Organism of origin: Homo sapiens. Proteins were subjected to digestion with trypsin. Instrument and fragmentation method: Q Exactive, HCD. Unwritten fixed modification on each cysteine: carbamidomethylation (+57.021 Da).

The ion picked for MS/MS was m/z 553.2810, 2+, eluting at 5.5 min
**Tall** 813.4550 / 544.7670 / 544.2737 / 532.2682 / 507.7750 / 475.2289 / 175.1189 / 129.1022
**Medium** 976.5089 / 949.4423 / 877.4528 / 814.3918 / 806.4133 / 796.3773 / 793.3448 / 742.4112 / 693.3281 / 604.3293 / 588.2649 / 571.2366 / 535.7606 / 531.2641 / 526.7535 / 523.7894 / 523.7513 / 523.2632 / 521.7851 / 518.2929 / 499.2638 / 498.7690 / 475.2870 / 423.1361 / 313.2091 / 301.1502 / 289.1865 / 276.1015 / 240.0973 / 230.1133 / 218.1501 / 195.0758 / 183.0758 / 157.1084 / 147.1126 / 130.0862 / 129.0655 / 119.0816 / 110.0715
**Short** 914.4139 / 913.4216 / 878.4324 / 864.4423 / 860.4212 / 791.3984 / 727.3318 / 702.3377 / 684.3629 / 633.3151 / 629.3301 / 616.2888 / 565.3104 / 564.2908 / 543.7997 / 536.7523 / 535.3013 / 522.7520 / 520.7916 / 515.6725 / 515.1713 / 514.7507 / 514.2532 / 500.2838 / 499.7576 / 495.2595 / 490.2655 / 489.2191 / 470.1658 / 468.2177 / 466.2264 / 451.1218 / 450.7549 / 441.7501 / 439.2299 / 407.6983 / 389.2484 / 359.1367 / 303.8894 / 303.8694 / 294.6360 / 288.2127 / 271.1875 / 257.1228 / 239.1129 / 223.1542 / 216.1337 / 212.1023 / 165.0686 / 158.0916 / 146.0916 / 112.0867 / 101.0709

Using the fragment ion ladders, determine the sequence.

Precursor m/z 553.2810, charge 2+, neutral mass 1104.547 Da.

y-ion ladder, read starting at the C-terminus, from H2O plus a proton (19.018):
y1 175.1189: +156.1011 = R
y3 389.2484: +214.1295 = tentatively L/I + T, order unknown
y4 518.2929: +129.0445 = E
y5 633.3151: +115.0222 = D
y6 793.3448: +160.0297 = C(+57.02)
y7 949.4423: +156.0975 = R
The gap from the last y ion to the whole peptide (MH+) is 156.11, which corresponds to R

b series, N-terminal end first, starting from the mass of a proton (1.007):
b2 313.2091: +312.2018 = a gap consistent with R + R
b4 588.2649: +275.0558 = tentatively C(+57.02) + D, order unknown

Putting the steps together: RRCDE<gap 214.1295>R. This is not a full sequence.

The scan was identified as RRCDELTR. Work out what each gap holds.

214.1295 = LT (calculated 214.132)
Peptide mass: 1104.546 Da (calculated).

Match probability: 0.99
Fragment ions: 544.7670 (precursor-NH3++) | 544.2737 (precursor-H2O++) | 175.1189 (y1) | 475.2289 (y7++) | 518.2929 (y4) | 588.2649 (b4) | 313.2091 (b2) | 157.1084 (y1-H2O) | 571.2366 (b4-NH3) | 793.3448 (y6) | 949.4423 (y7) | 389.2484 (y3) | 633.3151 (y5) | 913.4216 (b7-H2O) | 112.0867 (R-NH3 immonium) | 616.2888 (y5-NH3) | 466.2264 (b7++) | 500.2838 (y4-H2O) | 294.6360 (b4++) | 158.0916 (y1-NH3) | 914.4139 (b7-NH3)